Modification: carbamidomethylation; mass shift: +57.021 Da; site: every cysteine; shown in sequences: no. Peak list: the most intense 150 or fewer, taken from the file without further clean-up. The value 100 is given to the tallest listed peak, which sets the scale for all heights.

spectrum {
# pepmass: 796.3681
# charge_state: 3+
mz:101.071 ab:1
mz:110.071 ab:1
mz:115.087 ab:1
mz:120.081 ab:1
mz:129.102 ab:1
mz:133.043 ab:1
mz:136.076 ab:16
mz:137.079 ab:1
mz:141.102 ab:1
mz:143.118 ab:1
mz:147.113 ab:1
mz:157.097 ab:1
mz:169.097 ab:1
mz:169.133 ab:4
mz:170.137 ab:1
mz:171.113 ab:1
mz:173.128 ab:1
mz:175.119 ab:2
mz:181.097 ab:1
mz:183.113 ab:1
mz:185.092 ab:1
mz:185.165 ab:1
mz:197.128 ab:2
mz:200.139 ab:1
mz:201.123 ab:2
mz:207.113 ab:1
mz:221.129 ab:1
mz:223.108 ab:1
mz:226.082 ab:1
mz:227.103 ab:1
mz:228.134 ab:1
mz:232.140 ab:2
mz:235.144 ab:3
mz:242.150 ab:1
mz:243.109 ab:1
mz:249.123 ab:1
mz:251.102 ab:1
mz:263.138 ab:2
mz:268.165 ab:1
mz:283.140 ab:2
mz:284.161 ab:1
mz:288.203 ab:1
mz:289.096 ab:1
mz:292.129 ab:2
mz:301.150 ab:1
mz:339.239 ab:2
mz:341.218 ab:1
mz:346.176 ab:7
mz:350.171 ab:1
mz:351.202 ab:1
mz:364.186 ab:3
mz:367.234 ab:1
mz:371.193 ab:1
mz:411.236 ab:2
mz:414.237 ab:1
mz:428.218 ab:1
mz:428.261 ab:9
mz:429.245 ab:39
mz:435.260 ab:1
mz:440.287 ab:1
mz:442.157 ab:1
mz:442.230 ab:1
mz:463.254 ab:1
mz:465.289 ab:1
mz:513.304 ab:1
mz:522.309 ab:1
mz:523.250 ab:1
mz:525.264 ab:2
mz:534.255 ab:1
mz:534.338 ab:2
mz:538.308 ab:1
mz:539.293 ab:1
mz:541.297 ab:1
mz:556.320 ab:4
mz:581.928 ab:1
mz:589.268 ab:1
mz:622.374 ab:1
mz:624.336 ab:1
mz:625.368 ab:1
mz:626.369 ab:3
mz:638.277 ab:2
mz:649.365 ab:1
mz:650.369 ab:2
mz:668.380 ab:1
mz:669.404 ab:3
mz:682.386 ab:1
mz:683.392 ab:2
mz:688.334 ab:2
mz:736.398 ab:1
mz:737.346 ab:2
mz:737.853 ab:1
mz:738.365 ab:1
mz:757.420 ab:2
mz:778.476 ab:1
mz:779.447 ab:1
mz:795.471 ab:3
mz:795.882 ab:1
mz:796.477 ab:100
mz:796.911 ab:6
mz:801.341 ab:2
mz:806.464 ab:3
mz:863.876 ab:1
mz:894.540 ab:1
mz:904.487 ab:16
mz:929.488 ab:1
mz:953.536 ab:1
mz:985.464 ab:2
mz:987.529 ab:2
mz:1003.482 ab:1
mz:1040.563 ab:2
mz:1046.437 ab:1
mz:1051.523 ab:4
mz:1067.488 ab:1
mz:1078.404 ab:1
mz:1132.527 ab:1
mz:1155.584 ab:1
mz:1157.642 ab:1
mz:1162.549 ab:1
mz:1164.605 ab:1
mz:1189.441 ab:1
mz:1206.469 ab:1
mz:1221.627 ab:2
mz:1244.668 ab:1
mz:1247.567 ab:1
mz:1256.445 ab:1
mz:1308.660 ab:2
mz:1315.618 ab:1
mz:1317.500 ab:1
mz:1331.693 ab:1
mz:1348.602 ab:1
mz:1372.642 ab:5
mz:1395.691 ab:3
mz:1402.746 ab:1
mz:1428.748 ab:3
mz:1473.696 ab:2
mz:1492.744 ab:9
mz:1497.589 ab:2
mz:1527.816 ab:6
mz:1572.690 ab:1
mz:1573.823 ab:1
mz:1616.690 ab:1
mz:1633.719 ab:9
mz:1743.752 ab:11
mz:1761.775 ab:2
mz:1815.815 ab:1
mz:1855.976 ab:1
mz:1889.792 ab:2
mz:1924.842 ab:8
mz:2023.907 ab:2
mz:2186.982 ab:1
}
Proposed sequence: LSYVYQCTGCDSFHLQPVGR
Probability: 99%
Modifications: only the fixed ones; Calculated mass: 2386.0834 Da; Mass error: -0.4 ppm; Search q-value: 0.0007; Neutral mass: 2386.082 Da
Peaks accounted for:
* 175.119 = y1
* 232.140 = y2
* 428.261 = y4
* 556.320 = y5
* 669.404 = y6
* 806.464 = y7
* 953.536 = y8
* 1040.563 = y9
* 1155.584 = y10
* 1315.618 = y11
* 1372.642 = y12
* 1473.696 = y13
* 737.346 = y13^2
* 1633.719 = y14
* 1761.775 = y15
* 1924.842 = y16
* 2023.907 = y17
* 2186.982 = y18
* 201.123 = b2
* 364.186 = b3
* 463.254 = b4
* 411.236 = y4-NH3
* 539.293 = y5-NH3
* 1616.690 = y14-NH3
* 1743.752 = y15-H2O
* 183.113 = b2-H2O
* 346.176 = b3-H2O
* 173.128 = a2
* 435.260 = a4
* 350.171 = int. SYV
* 101.071 = immonium Q
* 110.071 = immonium H
* 120.081 = immonium F
* 133.043 = immonium C(cam)
* 136.076 = immonium Y
* 137.079 = immonium Y 13C
* 737.853 = y13^2 13C

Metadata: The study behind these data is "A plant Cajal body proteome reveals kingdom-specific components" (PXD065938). Species sampled: Nicotiana benthamiana. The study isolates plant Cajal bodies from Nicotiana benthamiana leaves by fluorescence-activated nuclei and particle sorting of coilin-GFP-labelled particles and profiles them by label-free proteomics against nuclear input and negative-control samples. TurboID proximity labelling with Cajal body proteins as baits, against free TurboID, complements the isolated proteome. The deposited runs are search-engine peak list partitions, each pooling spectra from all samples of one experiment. The sample: material: leaf nuclear fractions and isolated Cajal bodies; extract: fluorescence-activated sorted nuclei and particles, crosslink reversed; method: label-free, Orbitrap Exploris 480, top20 HCD; pooled peak list. The peptides result from digestion with trypsin. Fragment peaks have been charge-reduced to 1+ wherever their charge could be determined.